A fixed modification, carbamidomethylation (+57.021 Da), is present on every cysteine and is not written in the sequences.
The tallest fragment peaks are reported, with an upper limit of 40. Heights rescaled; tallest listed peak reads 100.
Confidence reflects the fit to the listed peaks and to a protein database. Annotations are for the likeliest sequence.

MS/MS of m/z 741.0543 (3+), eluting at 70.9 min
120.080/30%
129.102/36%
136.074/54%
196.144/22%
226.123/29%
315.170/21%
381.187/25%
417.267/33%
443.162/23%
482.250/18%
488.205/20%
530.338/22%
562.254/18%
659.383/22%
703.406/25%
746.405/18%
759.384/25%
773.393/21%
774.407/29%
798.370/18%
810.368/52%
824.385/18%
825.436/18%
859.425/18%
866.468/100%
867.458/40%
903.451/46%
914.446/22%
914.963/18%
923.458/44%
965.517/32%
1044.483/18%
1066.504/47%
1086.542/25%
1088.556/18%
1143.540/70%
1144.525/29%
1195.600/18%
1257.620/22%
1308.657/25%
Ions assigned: 866.468 (y7) | 1143.540 (b12) | 136.074 (Y immonium) | 810.368 (b9) | 923.458 (b10) | 129.102 (a2) | 965.517 (y8) | 226.123 (b3-H2O) | 381.187 (b4) | 703.406 (y6) | 1086.542 (b11)
Top candidate: VGSHVTGGDIYGLVYENSLIK
Estimated confidence: 90%
Modified residues: none
Elemental formula: C100H157N25O32
Theoretical neutral mass: 2220.1426 Da
Mass error: -0.7 ppm
Bond coverage: 8 of 20
Measured neutral mass: 2220.141 Da
Order not shown by the fragments: V1-H4, V5-D9, E16-K21

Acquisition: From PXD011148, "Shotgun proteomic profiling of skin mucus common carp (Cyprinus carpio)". The analysed material came from Cyprinus carpio. Sample details: material: skin mucus; treatment: Ichthyophthirius multifiliis exposure by cohabitation; time: 1 day post-exposure; group: exposed 1 day. The enzyme used for digestion was trypsin. The measurements were made on TripleTOF 5600.